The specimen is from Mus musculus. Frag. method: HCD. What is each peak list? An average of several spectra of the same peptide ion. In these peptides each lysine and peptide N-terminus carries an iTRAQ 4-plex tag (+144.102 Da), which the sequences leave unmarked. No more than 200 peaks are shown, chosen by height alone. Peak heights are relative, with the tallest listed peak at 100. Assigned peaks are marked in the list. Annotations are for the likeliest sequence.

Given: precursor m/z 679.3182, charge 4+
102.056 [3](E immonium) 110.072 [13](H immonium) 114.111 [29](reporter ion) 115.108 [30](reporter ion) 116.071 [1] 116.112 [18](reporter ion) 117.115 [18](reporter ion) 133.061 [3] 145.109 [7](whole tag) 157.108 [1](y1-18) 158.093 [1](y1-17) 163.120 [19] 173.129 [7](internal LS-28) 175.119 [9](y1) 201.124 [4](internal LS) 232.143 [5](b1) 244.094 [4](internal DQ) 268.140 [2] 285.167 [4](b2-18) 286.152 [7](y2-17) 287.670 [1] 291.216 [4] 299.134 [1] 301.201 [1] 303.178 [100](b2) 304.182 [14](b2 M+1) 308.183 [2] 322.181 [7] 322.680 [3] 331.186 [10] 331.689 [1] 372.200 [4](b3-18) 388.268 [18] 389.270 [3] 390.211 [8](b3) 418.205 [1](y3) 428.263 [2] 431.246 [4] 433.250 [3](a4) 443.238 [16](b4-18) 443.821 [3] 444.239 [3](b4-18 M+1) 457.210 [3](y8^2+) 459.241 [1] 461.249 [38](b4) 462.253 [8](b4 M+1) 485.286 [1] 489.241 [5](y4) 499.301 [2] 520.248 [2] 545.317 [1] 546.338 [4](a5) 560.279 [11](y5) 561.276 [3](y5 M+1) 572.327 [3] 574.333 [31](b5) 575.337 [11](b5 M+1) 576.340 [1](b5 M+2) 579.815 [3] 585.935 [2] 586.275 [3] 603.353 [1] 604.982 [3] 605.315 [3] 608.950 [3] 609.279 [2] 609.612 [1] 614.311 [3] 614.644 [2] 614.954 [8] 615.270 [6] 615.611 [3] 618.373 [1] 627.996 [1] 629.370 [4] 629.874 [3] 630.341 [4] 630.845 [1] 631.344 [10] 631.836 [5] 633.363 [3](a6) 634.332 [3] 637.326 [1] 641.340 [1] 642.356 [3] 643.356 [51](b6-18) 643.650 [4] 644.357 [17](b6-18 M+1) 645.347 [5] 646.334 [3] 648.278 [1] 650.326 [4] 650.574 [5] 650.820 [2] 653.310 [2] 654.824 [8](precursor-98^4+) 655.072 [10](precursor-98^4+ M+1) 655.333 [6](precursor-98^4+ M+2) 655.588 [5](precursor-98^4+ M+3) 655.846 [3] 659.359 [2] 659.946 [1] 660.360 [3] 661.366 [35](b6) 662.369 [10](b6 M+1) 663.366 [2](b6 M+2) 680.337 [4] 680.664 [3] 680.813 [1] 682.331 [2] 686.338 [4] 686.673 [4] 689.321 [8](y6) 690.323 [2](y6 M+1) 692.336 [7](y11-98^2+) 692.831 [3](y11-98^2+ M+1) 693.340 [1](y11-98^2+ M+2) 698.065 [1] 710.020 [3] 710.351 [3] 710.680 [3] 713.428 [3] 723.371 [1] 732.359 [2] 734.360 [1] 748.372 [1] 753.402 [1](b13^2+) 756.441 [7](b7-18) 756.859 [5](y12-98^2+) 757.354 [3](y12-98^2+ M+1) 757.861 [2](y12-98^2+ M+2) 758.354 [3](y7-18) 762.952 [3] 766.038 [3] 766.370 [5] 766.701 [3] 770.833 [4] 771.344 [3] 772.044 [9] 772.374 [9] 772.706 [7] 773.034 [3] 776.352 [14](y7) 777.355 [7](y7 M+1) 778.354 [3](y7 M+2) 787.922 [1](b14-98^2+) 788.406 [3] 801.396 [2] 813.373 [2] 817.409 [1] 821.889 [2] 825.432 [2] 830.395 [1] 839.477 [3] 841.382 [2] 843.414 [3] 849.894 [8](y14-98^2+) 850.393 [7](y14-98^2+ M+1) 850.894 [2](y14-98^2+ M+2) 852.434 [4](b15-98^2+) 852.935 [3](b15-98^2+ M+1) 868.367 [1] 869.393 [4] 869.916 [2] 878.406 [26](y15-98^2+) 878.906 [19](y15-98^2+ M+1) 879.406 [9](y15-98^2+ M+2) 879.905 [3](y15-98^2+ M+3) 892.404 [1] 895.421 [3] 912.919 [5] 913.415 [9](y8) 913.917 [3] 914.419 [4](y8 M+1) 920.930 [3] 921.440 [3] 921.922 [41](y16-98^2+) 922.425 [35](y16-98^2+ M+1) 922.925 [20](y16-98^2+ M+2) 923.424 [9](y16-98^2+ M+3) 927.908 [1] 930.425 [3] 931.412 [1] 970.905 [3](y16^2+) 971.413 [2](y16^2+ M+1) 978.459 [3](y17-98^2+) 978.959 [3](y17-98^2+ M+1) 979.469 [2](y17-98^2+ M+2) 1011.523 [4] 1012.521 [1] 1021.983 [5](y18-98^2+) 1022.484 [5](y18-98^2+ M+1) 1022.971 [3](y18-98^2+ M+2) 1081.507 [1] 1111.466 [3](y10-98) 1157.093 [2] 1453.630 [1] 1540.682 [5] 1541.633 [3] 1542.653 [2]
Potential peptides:
1) SASALSISGGEEKS(ph)EHSEAADQR	confident, 99%
Molecular formula: C101[13C]6H177N32[15N]2O46P; Monoisotopic mass: 2713.2436 Da; Matched intensity: 70%; Backbone bonds with an ion: 15 of 22